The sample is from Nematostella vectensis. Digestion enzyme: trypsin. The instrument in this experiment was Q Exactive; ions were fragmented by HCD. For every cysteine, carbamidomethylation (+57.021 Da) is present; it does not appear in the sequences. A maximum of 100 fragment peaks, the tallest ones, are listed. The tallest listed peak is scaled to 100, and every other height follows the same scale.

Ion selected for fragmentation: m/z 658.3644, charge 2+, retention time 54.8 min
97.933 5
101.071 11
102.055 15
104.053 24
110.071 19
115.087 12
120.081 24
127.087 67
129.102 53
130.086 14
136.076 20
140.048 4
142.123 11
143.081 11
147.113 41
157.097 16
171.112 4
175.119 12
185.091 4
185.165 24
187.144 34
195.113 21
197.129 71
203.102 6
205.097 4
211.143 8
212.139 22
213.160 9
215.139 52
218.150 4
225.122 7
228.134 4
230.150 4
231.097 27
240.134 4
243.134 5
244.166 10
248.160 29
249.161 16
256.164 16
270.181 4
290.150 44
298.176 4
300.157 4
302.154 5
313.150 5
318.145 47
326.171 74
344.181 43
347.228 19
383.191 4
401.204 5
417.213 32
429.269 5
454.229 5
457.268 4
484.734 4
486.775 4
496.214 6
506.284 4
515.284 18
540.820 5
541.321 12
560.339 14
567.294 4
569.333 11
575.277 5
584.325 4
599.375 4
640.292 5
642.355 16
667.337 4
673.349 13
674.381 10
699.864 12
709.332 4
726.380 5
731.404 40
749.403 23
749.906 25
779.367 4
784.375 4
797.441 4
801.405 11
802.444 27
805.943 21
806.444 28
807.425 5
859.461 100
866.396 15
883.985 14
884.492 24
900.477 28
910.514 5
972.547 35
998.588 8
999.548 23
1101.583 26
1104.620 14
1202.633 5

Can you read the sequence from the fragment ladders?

Given a precursor m/z of 658.3644 and a charge of 2+, the neutral mass equals 1314.714 Da.

The y series goes from the C-terminus, and its starting value is water plus a proton (19.018):
y1 147.113: +128.095 = K
y2 248.160: +101.047 = T
y3 347.228: +99.068 = V
y? 560.339: +213.111 = maybe G + R, or N + V; order not shown
y? 674.381: +114.042 = N
y? 731.404: +57.023 = G
y? 802.444: +71.040 = A
y? 859.461: +57.017 = G
y? 972.547: +113.086 = L/I
y? 1101.583: +129.036 = E
y? 1202.633: +101.050 = T
The last y ion falls 113.09 short of MH+, which corresponds to L/I

b fragments, read from the N-terminus, starting with one proton (1.007):
b2 215.139: +214.132 = maybe L/I + T; order not shown
b3 344.181: +129.042 = E
b4 457.268: +113.087 = L/I

What the steps support is LTELGAGN(213.111 Da)VTK; they leave the rest open. L = Leu or Ile.

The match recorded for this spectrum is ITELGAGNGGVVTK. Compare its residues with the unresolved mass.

GGV accounts for the 213.111 gap (calc. 213.111).
The peptide's calculated mass is 1314.714 Da.

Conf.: confident
Matched peaks: y1 (147.113) | y2 (248.160) | y3 (347.228) | y6 (560.339) | y7 (674.381) | y8 (731.404) | y9 (802.444) | y10 (859.461) | y11 (972.547) | y11++ (486.775) | y12 (1101.583) | y13 (1202.633) | b2 (215.139) | b3 (344.181) | b4 (457.268) | y1-H2O (129.102) | y1-NH3 (130.086) | y2-H2O (230.150) | y4-NH3 (429.269) | b2-H2O (197.129) | b3-H2O (326.171) | a2 (187.144) | GVV internal (256.164) | ELG internal (300.157) | TELG internal (401.204) | E immonium (102.055)